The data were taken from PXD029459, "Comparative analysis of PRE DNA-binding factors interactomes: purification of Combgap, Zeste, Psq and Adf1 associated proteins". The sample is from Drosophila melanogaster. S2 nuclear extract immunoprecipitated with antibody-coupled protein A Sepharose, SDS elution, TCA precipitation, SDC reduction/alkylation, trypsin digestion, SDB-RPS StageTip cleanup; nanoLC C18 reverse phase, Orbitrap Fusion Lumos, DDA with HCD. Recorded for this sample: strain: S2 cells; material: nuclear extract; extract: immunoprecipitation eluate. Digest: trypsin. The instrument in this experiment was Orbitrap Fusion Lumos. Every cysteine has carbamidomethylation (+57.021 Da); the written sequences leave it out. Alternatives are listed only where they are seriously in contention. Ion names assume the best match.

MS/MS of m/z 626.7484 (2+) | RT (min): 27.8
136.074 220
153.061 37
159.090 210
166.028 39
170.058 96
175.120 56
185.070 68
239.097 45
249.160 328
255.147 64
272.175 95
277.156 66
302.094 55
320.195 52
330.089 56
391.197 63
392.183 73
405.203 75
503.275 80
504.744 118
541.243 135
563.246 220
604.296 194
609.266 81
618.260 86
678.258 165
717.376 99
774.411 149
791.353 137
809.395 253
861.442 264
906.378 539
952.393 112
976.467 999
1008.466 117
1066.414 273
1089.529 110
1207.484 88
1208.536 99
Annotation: {"906.378": "y8", "1066.414": "y9", "563.246": "y5", "159.090": "imm W", "678.258": "y6", "791.353": "y7", "391.197": "y3", "175.120": "y1"}
Top hit: WCDLDGDTDR (99%)
Modified residues: only the fixed ones
Chemical formula: C50H73N15O21S
Theoretical neutral mass: 1251.4826 Da
Mass error: -0.3 ppm
Matched intensity: 28%
Cleavages seen: 7 of 9
Source protein: RH45818p (SPARC, Q8SY75)
Protein positions: 227-236
Observed mass: 1251.482 Da
Order not fixed by the main ion series: G6-D7, T8-D9
Looks chimeric with: YLDSGLTAEQR, charge 2, m/z 626.81; its peaks: b2 277.156, b3 392.183, y7 774.411, y8 861.442, y9 976.467